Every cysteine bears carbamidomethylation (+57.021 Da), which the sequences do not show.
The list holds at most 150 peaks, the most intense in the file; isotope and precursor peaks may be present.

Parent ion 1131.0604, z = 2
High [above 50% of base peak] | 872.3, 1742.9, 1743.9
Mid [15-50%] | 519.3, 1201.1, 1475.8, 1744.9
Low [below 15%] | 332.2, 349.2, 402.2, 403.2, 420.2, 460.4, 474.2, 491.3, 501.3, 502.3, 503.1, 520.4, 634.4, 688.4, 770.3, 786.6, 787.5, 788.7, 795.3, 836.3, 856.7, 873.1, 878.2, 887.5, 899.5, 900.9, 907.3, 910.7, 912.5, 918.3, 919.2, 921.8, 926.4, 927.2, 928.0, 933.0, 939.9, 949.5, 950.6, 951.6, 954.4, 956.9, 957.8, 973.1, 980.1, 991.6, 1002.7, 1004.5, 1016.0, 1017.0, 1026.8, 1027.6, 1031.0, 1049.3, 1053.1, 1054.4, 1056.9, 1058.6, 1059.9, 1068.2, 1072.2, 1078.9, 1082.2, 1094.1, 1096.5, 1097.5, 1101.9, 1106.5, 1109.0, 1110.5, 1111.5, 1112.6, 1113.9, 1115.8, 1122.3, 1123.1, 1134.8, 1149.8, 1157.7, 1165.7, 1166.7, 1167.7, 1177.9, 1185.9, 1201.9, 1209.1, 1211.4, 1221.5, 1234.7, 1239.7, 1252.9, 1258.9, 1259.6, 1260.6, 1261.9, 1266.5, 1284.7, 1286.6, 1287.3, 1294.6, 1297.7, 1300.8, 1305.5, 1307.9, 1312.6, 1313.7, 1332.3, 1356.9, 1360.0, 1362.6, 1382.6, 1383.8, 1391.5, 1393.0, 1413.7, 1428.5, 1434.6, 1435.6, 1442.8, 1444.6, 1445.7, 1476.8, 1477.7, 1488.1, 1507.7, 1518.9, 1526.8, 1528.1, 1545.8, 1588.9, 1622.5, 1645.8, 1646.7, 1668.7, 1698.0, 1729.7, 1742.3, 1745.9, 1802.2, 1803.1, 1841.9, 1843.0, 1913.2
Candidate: SNFAVPGLYFYDNDVVEIAK (confidence 99%)
Modifications: none
Formula: C106H153N23O32
Intensity explained: 60%
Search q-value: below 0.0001
Source protein: Glucose-1-phosphate thymidylyltransferase (rfbA, A0AAC9QTH1)
Protein positions: 166-185
Taxon: Eubacterium limosum
Observed mass: 2260.106 Da
Order not fixed by the main ion series: S1-F3, G7-L8, N13-V16, E17-K20
Peaks accounted for: 1743.9 y15 13C, 1742.9 y15, 872.3 y15^2+, 519.3 b5, 1475.8 y12, 1312.6 y11, 1476.8 y12 13C, 921.8 y16^2+, 956.9 y17^2+, 949.5 b9, 1096.5 b10, 1165.7 y10, 1313.7 y11 13C, 1002.7 y9, 420.2 b4, 502.3 b5-NH3, 1166.7 y10 13C, 501.3 b5-H2O, 491.3 a5, 950.6 b9 13C, 887.5 y8, 402.2 b4-H2O, 1097.5 b10 13C, 460.4 y4, 349.2 b3, 1645.8 y14, 332.2 b3-NH3, 1646.7 y14 13C, 503.1 b5-NH3 13C, 520.4 b5 13C

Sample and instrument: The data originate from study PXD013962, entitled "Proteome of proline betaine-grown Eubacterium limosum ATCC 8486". The analysed material came from Eubacterium limosum. Experimental condition: strain: ATCC 8486; material: cells; medium: defined medium with 50 mM proline betaine; treatment: growth substrate proline betaine. Digest: trypsin. Acquisition instrument: Orbitrap Fusion. Expect fragment mass errors of up to 0.5 m/z.